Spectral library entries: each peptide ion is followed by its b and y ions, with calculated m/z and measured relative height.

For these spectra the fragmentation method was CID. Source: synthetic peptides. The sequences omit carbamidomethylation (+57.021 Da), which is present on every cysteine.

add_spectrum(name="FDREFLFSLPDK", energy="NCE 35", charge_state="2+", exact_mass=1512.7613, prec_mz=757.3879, mz_array=np.array([262.140,263.103,353.692,359.193,404.703,410.234,419.204,472.277,478.237,521.753,548.246,548.290,559.309,578.295,626.340,626.822,683.854,684.335,695.315,706.377,808.399,819.461,955.467,966.529,1042.499,1095.572,1155.583,1251.673,1252.636,1366.700,1367.663]), intensity_array=np.array([4.2,0.3,0.1,46.4,0.3,0.1,1.7,5.7,0.2,0.5,2.2,2.2,9.0,0.7,44.1,44.1,1.9,1.9,4.0,9.4,11.3,3.6,19.5,3.1,16.6,3.5,100.0,0.1,0.4,0.1,15.0]), label=["y2","b2","y6++","y3","b6++","y7++","b3","y4","b7++","b8++","b4","y9++","y5","b9++","y10++","b10++","y11++","b11++","b5","y6","b6","y7","b7","y8","b8","y9","b9","y10","b10","y11","b11"])

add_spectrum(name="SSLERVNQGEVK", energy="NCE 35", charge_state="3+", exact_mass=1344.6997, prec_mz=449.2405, mz_array=np.array([147.113,175.071,188.116,216.626,246.181,280.656,287.153,288.155,336.687,337.677,375.224,387.211,393.709,417.198,432.245,457.738,465.262,486.249,529.783,550.770,560.304,573.299,586.325,600.304,629.841,672.367,674.347,773.415,786.410,914.469,971.490,1100.533]), intensity_array=np.array([3.6,7.0,0.1,0.1,6.8,0.3,0.4,0.6,1.1,0.8,0.2,0.3,1.2,1.1,3.9,0.9,3.4,0.3,32.1,4.4,1.9,0.6,100.0,0.5,8.7,9.0,1.5,0.4,0.3,0.1,0.1,0.1]), label=["y1","b2","y3++","y4++","y2","y5++","b5++","b3","b6++","y6++","y3","y7++","b7++","b4","y4","b8++","y8++","b9++","y9++","b10++","y5","b5","y10++","b11++","y11++","b6","y6","y7","b7","b8","b9","b10"])

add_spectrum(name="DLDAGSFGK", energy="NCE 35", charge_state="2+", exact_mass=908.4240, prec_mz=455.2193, mz_array=np.array([147.113,204.134,229.118,248.132,283.650,341.164,344.145,351.203,397.706,415.182,438.235,472.204,495.256,559.236,566.293,681.320,706.304,763.326,794.404]), intensity_array=np.array([0.3,1.8,30.6,0.1,0.1,1.0,18.2,2.8,3.3,11.0,4.5,1.6,26.0,1.4,24.7,100.0,1.2,0.7,0.1]), label=["y1","y2","b2","y5++","y6++","y7++","b3","y3","y8++","b4","y4","b5","y5","b6","y6","y7","b7","b8","y8"])

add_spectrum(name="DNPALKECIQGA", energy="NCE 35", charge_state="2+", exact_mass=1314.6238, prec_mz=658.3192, mz_array=np.array([230.077,275.135,320.177,327.130,388.219,398.167,403.197,464.713,495.258,511.251,521.255,543.784,548.250,585.285,600.806,613.795,639.346,677.292,768.389,805.387,918.471,928.419,989.508,1041.503,1086.561,1169.562,1200.604,1226.583]), intensity_array=np.array([2.2,4.7,0.1,1.4,1.6,8.6,0.4,0.6,1.2,13.7,3.0,100.0,4.3,30.1,7.4,18.3,3.4,3.9,3.9,25.0,9.8,5.1,2.5,18.8,5.3,0.9,0.1,0.1]), label=["b2","y3","b6++","b3","y4","b4","y7++","b8++","y9++","b5","b9++","y10++","y5","b10++","y11++","b11++","b6","y6","b7","y7","y8","b8","y9","b9","y10","b10","y11","b11"])

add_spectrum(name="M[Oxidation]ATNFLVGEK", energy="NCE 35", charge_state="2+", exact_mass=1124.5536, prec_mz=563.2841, mz_array=np.array([219.080,273.168,276.155,320.127,333.177,403.724,432.245,434.170,454.248,545.329,581.239,692.398,694.323,793.391,806.441,850.413,907.488,978.525,979.455]), intensity_array=np.array([49.5,0.1,2.2,8.4,85.5,0.4,38.2,8.1,3.0,49.9,12.6,27.8,12.5,27.0,57.6,2.4,100.0,11.8,15.0]), label=["b2","y5++","y2","b3","y3","y7++","y4","b4","y8++","y5","b5","y6","b6","b7","y7","b8","y8","y9","b9"])

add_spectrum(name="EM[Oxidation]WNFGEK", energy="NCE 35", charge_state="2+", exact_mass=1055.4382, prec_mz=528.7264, mz_array=np.array([276.155,277.085,333.177,390.687,480.245,577.208,594.288,724.276,780.367,781.297,910.340,927.403]), intensity_array=np.array([11.4,7.7,100.0,12.9,85.3,9.1,62.3,2.2,99.1,48.0,4.7,5.1]), label=["y2","b2","y3","y6++","y4","b4","y5","b5","y6","b6","b7","y7"])

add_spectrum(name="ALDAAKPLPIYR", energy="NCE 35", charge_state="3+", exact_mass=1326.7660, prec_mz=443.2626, mz_array=np.array([169.595,175.119,185.128,226.137,274.663,285.666,300.155,331.205,334.192,338.182,371.193,379.732,390.734,443.779,451.266,479.298,495.803,514.816,548.319,570.325,572.330,577.334,628.872,661.403,667.377,758.456,780.461,886.551]), intensity_array=np.array([0.1,0.1,5.9,0.1,7.4,0.2,2.3,0.1,0.3,1.2,1.2,1.0,1.9,0.1,1.2,3.2,0.2,8.1,6.3,0.3,100.0,0.1,1.1,0.1,0.2,1.2,2.8,0.1]), label=["y2++","y1","b2","y3++","y4++","b6++","b3","y5++","b7++","y2","b4","y6++","b8++","y7++","y3","y8++","b10++","y9++","y4","b6","y10++","b11++","y11++","y5","b7","y6","b8","y7"])

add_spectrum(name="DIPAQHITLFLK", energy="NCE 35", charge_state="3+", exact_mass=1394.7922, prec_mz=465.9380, mz_array=np.array([147.113,204.136,229.118,260.197,326.171,367.744,388.208,397.208,407.265,436.274,500.303,520.349,535.821,584.348,621.397,662.326,734.481,871.540,999.599,1167.688]), intensity_array=np.array([0.1,0.1,8.6,0.1,0.1,0.1,0.1,0.1,0.1,0.1,0.2,0.1,1.5,100.0,0.1,0.1,0.1,0.1,0.1,0.1]), label=["y1","y3++","b2","y2","b3","y6++","b7++","b4","y3","y7++","y8++","y4","y9++","y10++","y5","b6","y6","y7","y8","y10"])

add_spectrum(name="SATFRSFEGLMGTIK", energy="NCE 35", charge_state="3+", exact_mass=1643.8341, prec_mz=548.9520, mz_array=np.array([159.076,181.126,260.124,260.197,275.157,282.150,331.699,360.210,361.245,399.201,407.193,418.266,424.731,463.722,492.233,498.265,541.781,549.307,563.294,614.295,619.832,642.806,650.326,662.391,693.330,693.366,719.412,743.890,749.872,779.408,797.394,848.455,926.437,983.458,995.523,1082.555,1096.542,1238.656,1385.652,1385.725]), intensity_array=np.array([2.0,0.1,3.3,3.3,2.3,0.6,2.4,3.3,4.2,3.4,0.7,19.4,2.1,14.2,6.8,3.3,0.5,6.3,1.4,7.6,5.0,1.5,2.1,6.5,25.3,25.3,25.8,100.0,3.5,3.6,2.0,6.0,2.2,1.6,0.3,0.2,0.7,0.1,0.1,0.1]), label=["b2","y3++","b3","y2","y5++","b5++","y6++","y7++","y3","b7++","b4","y4","y8++","b8++","b9++","y9++","y10++","y5","b5","b11++","y11++","b12++","b6","y6","b13++","y12++","y7","y13++","b14++","y14++","b7","y8","b8","b9","y9","y10","b10","y11","b13","y12"])

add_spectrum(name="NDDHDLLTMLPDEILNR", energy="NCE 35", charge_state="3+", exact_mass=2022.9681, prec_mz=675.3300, mz_array=np.array([230.077,289.162,345.104,402.246,412.183,428.730,462.707,482.163,485.272,515.330,528.227,550.792,584.769,597.190,601.316,633.295,644.373,657.858,710.274,714.400,755.330,759.400,771.913,811.872,823.358,840.443,856.452,897.956,924.406,955.470,969.536,1055.446,1100.577,1168.530]), intensity_array=np.array([0.1,2.8,0.1,6.1,0.2,52.5,1.5,0.8,8.2,2.8,21.6,2.2,80.1,0.1,2.7,2.6,3.8,2.1,0.4,0.1,4.6,5.0,0.1,8.7,3.1,0.7,100.0,0.3,4.6,0.1,3.6,14.7,1.0,17.5]), label=["b2","y2","b3","y3","b7++","y7++","b8++","b4","y8++","y4","b9++","y9++","b10++","b5","y10++","b11++","y5","y11++","b6","y12++","b13++","y6","y13++","b14++","b7","y14++","y7","y15++","b8","y16++","y8","b9","y9","b10"])